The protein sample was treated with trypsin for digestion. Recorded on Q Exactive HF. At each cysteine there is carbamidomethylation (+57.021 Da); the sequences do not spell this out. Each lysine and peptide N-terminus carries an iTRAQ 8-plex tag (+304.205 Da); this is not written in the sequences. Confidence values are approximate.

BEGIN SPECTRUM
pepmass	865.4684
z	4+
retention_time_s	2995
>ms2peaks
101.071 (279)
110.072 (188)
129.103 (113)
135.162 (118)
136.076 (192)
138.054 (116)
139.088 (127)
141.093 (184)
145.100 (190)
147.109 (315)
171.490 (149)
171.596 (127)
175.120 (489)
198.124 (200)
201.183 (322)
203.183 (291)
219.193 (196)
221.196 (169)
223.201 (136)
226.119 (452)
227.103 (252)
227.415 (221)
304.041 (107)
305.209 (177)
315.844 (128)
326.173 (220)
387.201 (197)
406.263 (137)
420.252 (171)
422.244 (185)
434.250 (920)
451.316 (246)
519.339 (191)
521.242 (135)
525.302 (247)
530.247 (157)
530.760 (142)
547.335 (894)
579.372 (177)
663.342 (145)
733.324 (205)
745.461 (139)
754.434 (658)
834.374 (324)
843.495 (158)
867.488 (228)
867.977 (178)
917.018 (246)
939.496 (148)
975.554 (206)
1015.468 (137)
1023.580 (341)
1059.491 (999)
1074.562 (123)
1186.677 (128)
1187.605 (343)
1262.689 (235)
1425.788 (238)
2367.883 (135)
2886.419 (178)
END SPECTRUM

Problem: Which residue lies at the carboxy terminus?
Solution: Arginine (R)

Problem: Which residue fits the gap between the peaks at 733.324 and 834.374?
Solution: The distance between the peaks is 101.050, which fits the residue mass of threonine (T), 101.048.

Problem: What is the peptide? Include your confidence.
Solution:
- EIPQAMTKPEVVNILQPQTTMNPDR - confident, 99%

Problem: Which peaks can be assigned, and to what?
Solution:
101.071,imm Q
175.120,y1
198.124,int. PQ-28
226.119,int. PQ
227.103,int. PE
326.173,int. PEV
387.201,y3
406.263,a1
434.250,b1
519.339,a2
521.242,y9-18^2+
530.247,y9^2+
547.335,b2
733.324,y6
754.434,b8^2+
834.374,y7
843.495,b5
867.488,b10^2+
917.018,b11^2+
1023.580,b13^2+
1059.491,y9

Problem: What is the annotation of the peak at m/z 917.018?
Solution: The peak at m/z 917.018 is assigned to b11^2+, which represents the first 11 residues (EIPQAMTKPEV), charge 2+.

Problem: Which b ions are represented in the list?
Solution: b1, b2, b5, b8, b10, b11 and b13.